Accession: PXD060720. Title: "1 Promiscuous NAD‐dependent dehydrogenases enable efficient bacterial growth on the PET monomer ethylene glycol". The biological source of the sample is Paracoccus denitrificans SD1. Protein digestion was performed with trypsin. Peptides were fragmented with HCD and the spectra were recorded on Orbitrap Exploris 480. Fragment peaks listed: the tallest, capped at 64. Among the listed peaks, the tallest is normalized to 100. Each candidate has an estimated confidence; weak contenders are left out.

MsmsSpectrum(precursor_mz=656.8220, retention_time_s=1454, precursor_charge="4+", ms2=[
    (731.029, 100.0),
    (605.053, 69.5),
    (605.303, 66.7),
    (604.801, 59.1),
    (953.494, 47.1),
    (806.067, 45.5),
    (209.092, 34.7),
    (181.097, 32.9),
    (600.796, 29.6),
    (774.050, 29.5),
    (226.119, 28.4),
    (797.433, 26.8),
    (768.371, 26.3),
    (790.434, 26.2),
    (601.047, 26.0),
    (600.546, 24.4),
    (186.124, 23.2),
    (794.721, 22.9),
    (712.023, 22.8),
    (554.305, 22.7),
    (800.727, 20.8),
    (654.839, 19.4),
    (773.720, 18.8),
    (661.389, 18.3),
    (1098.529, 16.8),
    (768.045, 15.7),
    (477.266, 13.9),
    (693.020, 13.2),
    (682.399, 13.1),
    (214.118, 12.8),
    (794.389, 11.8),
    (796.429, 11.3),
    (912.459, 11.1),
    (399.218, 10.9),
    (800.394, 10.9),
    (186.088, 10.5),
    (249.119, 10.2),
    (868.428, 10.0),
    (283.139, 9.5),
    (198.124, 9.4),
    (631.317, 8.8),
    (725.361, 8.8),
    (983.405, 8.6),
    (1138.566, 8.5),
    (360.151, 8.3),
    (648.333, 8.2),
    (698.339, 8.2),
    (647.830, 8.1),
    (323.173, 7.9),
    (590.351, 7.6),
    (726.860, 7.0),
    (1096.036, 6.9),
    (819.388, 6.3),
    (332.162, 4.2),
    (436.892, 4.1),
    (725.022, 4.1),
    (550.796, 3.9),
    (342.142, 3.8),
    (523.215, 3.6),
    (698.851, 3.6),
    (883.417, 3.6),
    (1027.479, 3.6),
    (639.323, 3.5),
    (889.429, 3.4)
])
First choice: [Gln->pyro-Glu]-QPPQGGGQRPWGSPGGGKDDKPQGPR
Chance of being right: 0.99
PTMs: cyclisation to pyroglutamate on the N-terminus
Calculated monoisotopic mass: 2623.2640 Da
Precursor error: -1.9 ppm
Explained intensity: 56%
Cleavages seen: 13 of 25
Protein: Protein HflK (Pden_3670, A1B893)
Protein positions: 19-44
Protein's organism: Paracoccus denitrificans
Order taken from the database: Q1-P2, G7-Q8, P10-W11, G12-S13, P14-K18, P22-R26
Fragment ions: 181.097 a2 | 209.092 b2 | 283.139 int(PQG) | 323.173 int(PPQ) | 399.218 y7^2+ | 436.892 y13^3+ | 554.305 y5 | 604.801 y24^4+ | 605.053 y24^4+ iso1 | 605.303 y24^4+ iso2 | 631.317 y18^3+ | 654.839 y13^2+ | 682.399 y6 | 693.020 y20^3+ | 712.023 y21^3+ | 726.860 y15^2+ | 731.029 y22^3+ | 773.720 y23^3+ | 774.050 y23^3+ iso1 | 797.433 y7 | 806.067 y24^3+ | 868.428 y17^2+ | 889.429 b9 | 912.459 y8 | 1027.479 b21-17^2+ | 1096.036 y22^2+
Likely also present: SSGQYEAITASAK/2 at m/z 656.82, with 360.151 b4 | 477.266 y5 | 523.215 b5 | 590.351 y6 | 661.389 y7 | 790.434 y8 | 953.494 y9